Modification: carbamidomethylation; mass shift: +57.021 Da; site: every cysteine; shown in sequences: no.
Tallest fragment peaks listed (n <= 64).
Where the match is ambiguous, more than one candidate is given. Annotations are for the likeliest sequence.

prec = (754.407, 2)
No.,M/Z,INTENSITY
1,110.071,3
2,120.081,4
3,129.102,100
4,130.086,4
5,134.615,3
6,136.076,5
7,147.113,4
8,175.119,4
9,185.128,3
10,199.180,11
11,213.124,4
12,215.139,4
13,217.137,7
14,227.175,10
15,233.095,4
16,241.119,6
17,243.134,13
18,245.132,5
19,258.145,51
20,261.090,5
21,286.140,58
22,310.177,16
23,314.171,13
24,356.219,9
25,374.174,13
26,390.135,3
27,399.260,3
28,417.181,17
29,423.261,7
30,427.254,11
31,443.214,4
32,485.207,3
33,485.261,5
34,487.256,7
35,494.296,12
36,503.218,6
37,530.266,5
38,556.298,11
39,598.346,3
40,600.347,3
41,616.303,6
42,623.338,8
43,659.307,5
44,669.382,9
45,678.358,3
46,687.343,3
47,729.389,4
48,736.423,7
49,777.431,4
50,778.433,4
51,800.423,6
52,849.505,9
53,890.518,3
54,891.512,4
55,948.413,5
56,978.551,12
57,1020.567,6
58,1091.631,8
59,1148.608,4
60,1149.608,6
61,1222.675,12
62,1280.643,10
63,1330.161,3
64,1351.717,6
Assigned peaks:
mz,ion
147.113,y1 +K
310.177,y2 +Y
423.261,y3 +I
494.296,y4 +A
623.338,y5 +E
736.423,y6 +I
849.505,y7 +I
978.551,y8 +E
1091.631,y9 +L
1222.675,y10 +M
1351.717,y11 +E
286.140,b2 +[Carbamyl]-LE
417.181,b3 +M
530.266,b4 +L
659.307,b5 +E
130.086,y1-NH3
129.102,a1
258.145,a2
185.128,internal AI
199.180,internal II-CO
215.139,internal LE-CO
217.137,internal ML-CO
227.175,internal II
233.095,internal EM-CO
243.134,internal LE
245.132,internal ML
261.090,internal EM
314.171,internal IEA
356.219,internal LEI
374.174,internal EML
427.254,internal IIEA
485.261,internal EIIE
487.256,internal MLEI
503.218,internal EMLE
136.076,immonium Y
Interpretation: [Carbamyl]-LEMLEIIEAIYK
How sure: confident, 99%
Monoisotopic mass: 1506.8004 Da
Intensity explained: 78%
Cleavages seen: 11 of 11
Protein match: Hippocalcin-like protein 4 (HPCAL4, Q9UM19)
Residues: 119-130
Protein's organism: Homo sapiens
Precursor neutral mass: 1506.799 Da
Residues the ladder does not order: none

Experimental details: The sample was sourced from Homo sapiens. Sample conditions: clinical group: histologically normal; time: adult; material: frontal cortex; extract: basic reversed-phase peptide fractionation; method: basic reversed-phase fractionation, LTQ Orbitrap Elite; fraction: 01. The peptides result from digestion with trypsin. The method of fragmentation was HCD.